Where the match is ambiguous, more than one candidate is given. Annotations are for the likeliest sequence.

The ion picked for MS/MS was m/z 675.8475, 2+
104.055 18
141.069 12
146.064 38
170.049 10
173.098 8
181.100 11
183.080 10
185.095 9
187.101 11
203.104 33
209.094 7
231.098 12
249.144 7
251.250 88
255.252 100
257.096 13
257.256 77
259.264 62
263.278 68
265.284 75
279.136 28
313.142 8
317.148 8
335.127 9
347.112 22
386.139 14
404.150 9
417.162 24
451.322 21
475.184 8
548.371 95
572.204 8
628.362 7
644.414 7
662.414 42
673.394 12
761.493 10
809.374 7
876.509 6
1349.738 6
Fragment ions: 146.064 = a1, 257.096 = b2-H2O, 386.139 = b3-H2O, 404.150 = b3, 417.162 = internal-TEAD, 451.322 = y1, 475.184 = b4, 548.371 = y2, 572.204 = b5-H2O, 662.414 = y3, 876.509 = y5
Likeliest peptide: (+42.01)-MTEADVNPK(+304.21)
P(correct): 99%
Elemental formula: C51[13C]7H96N12[15N]2O20S
Calculated mass: 1349.6822 Da
Error: -1.3 ppm
Bond coverage: 5 of 8
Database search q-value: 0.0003
Neutral mass: 1349.680 Da
Order not shown by the fragments: M1-E3, D5-V6

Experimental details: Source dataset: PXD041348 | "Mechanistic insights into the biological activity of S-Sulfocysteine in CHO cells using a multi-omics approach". The sample analysed here came from Cricetulus griseus. Digestion enzyme: trypsin. Mass spectrometer used: timsTOF Pro.